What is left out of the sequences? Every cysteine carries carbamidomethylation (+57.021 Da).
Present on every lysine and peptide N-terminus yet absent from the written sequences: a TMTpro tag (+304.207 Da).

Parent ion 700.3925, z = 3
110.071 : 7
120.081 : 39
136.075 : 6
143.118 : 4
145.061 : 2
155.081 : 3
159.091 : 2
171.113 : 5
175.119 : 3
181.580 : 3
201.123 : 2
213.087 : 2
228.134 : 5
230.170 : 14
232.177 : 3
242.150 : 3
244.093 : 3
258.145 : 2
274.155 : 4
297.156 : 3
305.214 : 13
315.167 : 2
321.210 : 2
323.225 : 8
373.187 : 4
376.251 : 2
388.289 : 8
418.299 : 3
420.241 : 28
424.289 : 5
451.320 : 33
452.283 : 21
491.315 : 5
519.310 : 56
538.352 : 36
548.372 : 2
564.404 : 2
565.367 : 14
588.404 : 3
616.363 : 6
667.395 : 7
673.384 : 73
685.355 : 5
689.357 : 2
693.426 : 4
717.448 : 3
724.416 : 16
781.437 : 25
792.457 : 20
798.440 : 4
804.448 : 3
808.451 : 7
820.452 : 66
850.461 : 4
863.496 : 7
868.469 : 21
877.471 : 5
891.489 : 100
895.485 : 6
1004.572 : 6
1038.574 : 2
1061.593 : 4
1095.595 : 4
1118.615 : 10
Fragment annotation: y1 451.32; y2 538.35; y3 667.40; y4 724.42; y5 781.44; y6 868.47; y8 1038.57; y9 1095.60; b1 420.24; b2 519.31; b3 616.36; b4 673.38; b5 820.45; b6 891.49; b7 1004.57; b8 1061.59; b9 1118.62; y6-H2O 850.46; a2 491.32; a5 792.46; a6 863.50; int(IG-CO) 143.12; int(SG) 145.06; int(PG) 155.08; int(IG) 171.11; int(LS) 201.12; int(IGG) 228.13; int(AIG) 242.15; int(GGE) 244.09; int(GLS) 258.15; int(GGLS) 315.17; int(PGFA) 373.19; F immonium 120.08; tag ion 305.21
Possible sequences:
- DVPGFAIGGLSGGESK [99%]
PTMs: only the fixed ones | Elemental formula: C81[13C]14H153N19[15N]4O29 | Calculated monoisotopic mass: 2098.1556 Da | Precursor error: +0.1 ppm | Bond coverage: 15 of 15 | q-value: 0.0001

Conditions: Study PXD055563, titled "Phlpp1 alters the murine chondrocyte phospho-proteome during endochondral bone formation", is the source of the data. In terms of species, the sample is from Mus musculus. Cell lysis in SDS/TEAB, S-trap trypsin digestion, TMTpro labelling, basic pH fractionation into 12 concatenated fractions; part analysed as total proteome, rest Fe-NTA phosphopeptide enriched; nanoLC C18 120 min gradient, Orbitrap Eclipse DDA. The peptides result from digestion with trypsin.